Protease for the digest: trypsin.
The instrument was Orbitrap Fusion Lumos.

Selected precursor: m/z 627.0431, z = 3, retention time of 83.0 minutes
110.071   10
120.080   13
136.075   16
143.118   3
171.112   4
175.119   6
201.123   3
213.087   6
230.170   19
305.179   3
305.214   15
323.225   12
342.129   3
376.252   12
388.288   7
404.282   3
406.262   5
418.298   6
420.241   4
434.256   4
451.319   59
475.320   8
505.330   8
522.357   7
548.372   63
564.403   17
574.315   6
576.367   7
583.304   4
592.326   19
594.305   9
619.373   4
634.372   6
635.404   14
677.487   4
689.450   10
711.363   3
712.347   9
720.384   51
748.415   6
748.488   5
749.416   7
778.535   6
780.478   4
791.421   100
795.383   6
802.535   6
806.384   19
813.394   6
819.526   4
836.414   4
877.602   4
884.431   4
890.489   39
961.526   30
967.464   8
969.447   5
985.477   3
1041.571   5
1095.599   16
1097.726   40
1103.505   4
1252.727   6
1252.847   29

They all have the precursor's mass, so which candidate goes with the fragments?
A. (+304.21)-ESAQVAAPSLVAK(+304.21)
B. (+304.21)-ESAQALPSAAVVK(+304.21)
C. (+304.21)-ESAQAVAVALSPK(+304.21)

Option: C; peptide: (+304.21)-ESAQAVAVALSPK(+304.21). The b and y ions that match come to 7 for A, 5 for B and 11 for C.

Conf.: very high
Peaks accounted for:
m/z 451.32: y(1)
m/z 548.37: y(2)
m/z 635.40: y(3)
m/z 748.49: y(4)
m/z 819.53: y(5)
m/z 434.26: b(1)
m/z 592.33: b(3)
m/z 720.38: b(4)
m/z 791.42: b(5)
m/z 890.49: b(6)
m/z 961.53: b(7)
m/z 574.32: b(3)-H2O
m/z 406.26: a(1)
m/z 143.12: internal AV-CO
m/z 171.11: internal AV
m/z 201.12: internal LS
m/z 305.21: tag ion